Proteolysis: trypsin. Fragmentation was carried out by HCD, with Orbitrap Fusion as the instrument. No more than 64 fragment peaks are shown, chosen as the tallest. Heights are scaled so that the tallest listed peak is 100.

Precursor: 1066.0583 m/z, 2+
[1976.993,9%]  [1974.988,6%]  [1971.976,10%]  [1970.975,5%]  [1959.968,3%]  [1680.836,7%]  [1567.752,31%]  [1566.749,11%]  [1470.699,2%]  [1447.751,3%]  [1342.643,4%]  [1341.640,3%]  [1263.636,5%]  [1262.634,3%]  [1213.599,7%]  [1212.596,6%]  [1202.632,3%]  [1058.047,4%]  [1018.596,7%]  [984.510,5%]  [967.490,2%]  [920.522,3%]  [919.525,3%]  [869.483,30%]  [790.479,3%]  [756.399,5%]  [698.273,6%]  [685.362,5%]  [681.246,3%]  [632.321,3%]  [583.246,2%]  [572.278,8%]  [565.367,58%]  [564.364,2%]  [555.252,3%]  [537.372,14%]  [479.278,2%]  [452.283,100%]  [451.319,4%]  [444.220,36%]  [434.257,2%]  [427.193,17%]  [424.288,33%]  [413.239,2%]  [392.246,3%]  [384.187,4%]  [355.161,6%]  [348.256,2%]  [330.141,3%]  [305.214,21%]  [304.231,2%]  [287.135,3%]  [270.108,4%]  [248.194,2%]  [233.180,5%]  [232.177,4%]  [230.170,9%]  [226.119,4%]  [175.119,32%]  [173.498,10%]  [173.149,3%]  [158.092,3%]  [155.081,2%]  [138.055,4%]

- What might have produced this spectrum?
  [+304.2071]-FLPQENNDLALQPGDR [0.99]

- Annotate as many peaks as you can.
  175.12 is y1; 444.22 is y4; 572.28 is y5; 685.36 is y6; 756.40 is y7; 869.48 is y8; 984.51 is y9; 1212.60 is y11; 1341.64 is y12; 1566.75 is y14; 452.28 is b1; 565.37 is b2; 790.48 is b4; 919.53 is b5; 1262.63 is b8; 158.09 is y1-NH3; 330.14 is y3-NH3; 427.19 is y4-NH3; 555.25 is y5-NH3; 967.49 is y9-NH3; 424.29 is a1; 537.37 is a2; 155.08 is int. PG; 226.12 is int. PQ; 270.11 is int. PGD; 355.16 is int. PQE; 413.24 is int. DLAL; 583.25 is int. PQENN; 698.27 is int. PQENND; 305.21 is whole tag; 1213.60 is y11 iso1; 1342.64 is y12 iso1

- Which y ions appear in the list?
  y1, y4, y5, y6, y7, y8, y9, y11, y12 and y14.

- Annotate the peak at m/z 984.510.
  Peak m/z 984.510 -> y9: the last 9 residues (DLALQPGDR), charge 1+.

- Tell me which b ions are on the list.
  b1, b2, b4, b5 and b8.